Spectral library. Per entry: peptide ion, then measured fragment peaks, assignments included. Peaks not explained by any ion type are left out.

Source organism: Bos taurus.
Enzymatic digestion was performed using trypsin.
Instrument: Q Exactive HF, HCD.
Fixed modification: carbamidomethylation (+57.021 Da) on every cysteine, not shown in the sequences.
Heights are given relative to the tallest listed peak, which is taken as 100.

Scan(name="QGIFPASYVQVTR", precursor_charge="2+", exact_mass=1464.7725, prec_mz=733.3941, msms=[(120.081,40,"imm F"),(136.076,12,"imm Y"),(168.077,10,"b2-H2O"),(175.119,27,"y1"),(186.087,26,"b2"),(271.176,9,"a3"),(281.161,10,"b3-H2O"),(299.172,46,"b3"),(510.778,12,"y9 2+"),(584.316,9,"y10 2+"),(724.389,13,"prec-H2O 2+"),(724.896,16,"prec-H2O 2+ 13C"),(765.425,10,"y6"),(852.456,15,"y7"),(923.497,14,"y8"),(1020.543,100,"y9"),(1167.615,45,"y10"),(1280.710,10,"y11")])
Posterior probability: 99%

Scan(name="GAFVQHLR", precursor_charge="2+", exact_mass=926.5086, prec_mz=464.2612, msms=[(110.071,35,"imm H"),(120.081,100,"imm F"),(129.066,9,"b2"),(175.119,56,"y1"),(228.135,7,"int. VQ"),(251.150,10,"int. HL"),(276.135,28,"b3"),(288.203,21,"y2"),(326.698,10,"y5 2+"),(400.233,15,"y6 2+"),(425.262,36,"y3"),(535.310,7,"y4-H2O"),(536.296,15,"y4-NH3"),(553.319,99,"y4"),(635.359,7,"y5-NH3"),(652.386,75,"y5")])
Posterior probability: 99%

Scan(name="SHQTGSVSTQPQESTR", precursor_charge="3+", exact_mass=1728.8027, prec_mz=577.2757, msms=[(171.076,4,"int. ST-H2O"),(175.119,5,"y1"),(189.087,4,"int. ST"),(225.098,14,"b2"),(226.120,6,"int. QP"),(230.114,5,"int. QT"),(350.663,3,"y6-NH3 2+"),(353.157,7,"b3"),(359.180,22,"y6 2+"),(363.200,5,"y3"),(414.203,3,"y7-H2O 2+"),(454.202,3,"b4"),(492.240,10,"y4"),(511.226,4,"b5"),(580.244,14,"b6-H2O"),(598.256,16,"b6"),(603.271,4,"y5-NH3"),(620.297,13,"y5"),(679.313,13,"b7-H2O"),(697.325,11,"b7"),(700.325,4,"y6-NH3"),(717.349,100,"y6"),(766.346,10,"b8-H2O"),(784.358,7,"b8"),(828.381,8,"y7-NH3"),(845.409,6,"y7"),(867.395,5,"b9-H2O"),(885.408,3,"b9"),(1013.462,3,"b10")])
Posterior probability: 99%

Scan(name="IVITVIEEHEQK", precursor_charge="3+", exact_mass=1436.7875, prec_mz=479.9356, msms=[(110.071,19,"imm H"),(129.102,17,"y1-H2O"),(147.113,10,"y1"),(185.164,100,"a2"),(213.160,37,"b2"),(258.147,8,"y2-NH3"),(456.723,15,"y7 2+"),(506.259,10,"y8 2+"),(541.265,24,"y4"),(556.787,9,"y9 2+"),(670.312,14,"y5"),(799.356,38,"y6"),(912.440,40,"y7"),(1011.509,19,"y8"),(1112.547,20,"y9")])
Posterior probability: 99%

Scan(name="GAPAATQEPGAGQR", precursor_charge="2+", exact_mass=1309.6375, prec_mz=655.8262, msms=[(141.103,12,"int. AP-CO"),(155.082,8,"int. PG"),(169.097,43,"int. AP"),(175.120,21,"y1"),(226.118,28,"b3"),(240.134,31,"int. APA"),(283.139,6,"int. PGAG"),(297.153,13,"b4"),(340.197,8,"a5"),(341.181,9,"int. PAAT"),(368.193,8,"b5"),(451.226,7,"b6-H2O"),(469.244,9,"b6"),(568.279,6,"y6-NH3"),(582.791,17,"y12-H2O 2+"),(585.309,100,"y6"),(591.794,35,"y12 2+"),(598.283,12,"int. PAATQE"),(627.310,12,"y13 2+"),(714.350,34,"y7"),(825.381,10,"y8-NH3"),(842.408,32,"y8"),(943.456,69,"y9"),(1014.494,52,"y10"),(1085.530,25,"y11"),(1182.574,7,"y12")])
Posterior probability: 99%

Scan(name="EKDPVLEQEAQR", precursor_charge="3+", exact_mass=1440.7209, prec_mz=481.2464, msms=[(175.119,100,"y1"),(374.216,29,"y3"),(503.255,58,"y4"),(551.281,33,"b5-H2O"),(569.288,22,"b5"),(614.286,30,"y5-NH3"),(631.313,61,"y5"),(760.357,42,"y6")])
Posterior probability: 99%